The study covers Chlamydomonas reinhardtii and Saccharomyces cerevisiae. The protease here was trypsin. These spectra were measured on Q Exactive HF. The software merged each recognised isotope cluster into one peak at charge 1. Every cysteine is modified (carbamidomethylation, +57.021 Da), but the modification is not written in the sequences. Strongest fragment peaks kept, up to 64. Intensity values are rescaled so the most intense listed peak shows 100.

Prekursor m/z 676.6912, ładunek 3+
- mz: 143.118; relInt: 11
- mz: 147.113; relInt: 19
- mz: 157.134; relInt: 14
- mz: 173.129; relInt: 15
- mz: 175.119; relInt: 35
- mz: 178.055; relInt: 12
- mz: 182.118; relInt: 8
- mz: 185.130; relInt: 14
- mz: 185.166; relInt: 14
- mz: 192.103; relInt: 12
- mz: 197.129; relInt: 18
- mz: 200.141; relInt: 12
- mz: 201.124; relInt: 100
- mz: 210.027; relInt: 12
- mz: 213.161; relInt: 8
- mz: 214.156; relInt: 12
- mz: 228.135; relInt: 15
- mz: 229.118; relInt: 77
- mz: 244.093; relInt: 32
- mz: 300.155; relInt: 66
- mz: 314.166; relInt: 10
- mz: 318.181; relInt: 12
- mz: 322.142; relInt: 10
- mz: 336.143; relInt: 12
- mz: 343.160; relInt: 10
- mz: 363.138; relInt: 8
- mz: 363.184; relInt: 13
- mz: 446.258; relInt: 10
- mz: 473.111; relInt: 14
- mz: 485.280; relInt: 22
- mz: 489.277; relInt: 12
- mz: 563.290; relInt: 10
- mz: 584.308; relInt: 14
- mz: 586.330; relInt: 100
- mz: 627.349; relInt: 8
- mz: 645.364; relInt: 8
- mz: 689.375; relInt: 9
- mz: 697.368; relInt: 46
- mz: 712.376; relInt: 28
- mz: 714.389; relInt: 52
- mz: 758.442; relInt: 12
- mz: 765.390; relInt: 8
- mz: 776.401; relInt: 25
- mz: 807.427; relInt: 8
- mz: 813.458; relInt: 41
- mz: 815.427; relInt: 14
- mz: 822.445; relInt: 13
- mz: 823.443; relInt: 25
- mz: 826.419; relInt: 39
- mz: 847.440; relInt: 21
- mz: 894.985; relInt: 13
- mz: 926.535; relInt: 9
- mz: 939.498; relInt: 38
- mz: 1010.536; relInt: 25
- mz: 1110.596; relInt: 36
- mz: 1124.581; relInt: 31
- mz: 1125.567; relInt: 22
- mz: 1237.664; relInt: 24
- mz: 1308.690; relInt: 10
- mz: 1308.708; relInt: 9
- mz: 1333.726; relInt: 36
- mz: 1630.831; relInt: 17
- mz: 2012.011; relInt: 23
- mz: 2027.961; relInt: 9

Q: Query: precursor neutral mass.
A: In daltons, 2027.052, from (m/z − 1.00728) × 3.

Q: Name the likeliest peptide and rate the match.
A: DIAVTGYALNALEGHSQLR 0.99

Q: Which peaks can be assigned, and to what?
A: 175.12 is y1, 201.12 is a2, 229.12 is b2, 300.16 is b3, 322.14 is int TGY, 485.28 is y4-H2O, 697.37 is y6, 815.43 is y15 2+, 826.42 is y7, 939.50 is y8, 1010.54 is y9, 1124.58 is y10, 1237.66 is y11, 1308.71 is y12

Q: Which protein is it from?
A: Endoplasmic reticulum transmembrane helix translocase (SPF1, P39986, Saccharomyces cerevisiae), residues 762 to 780.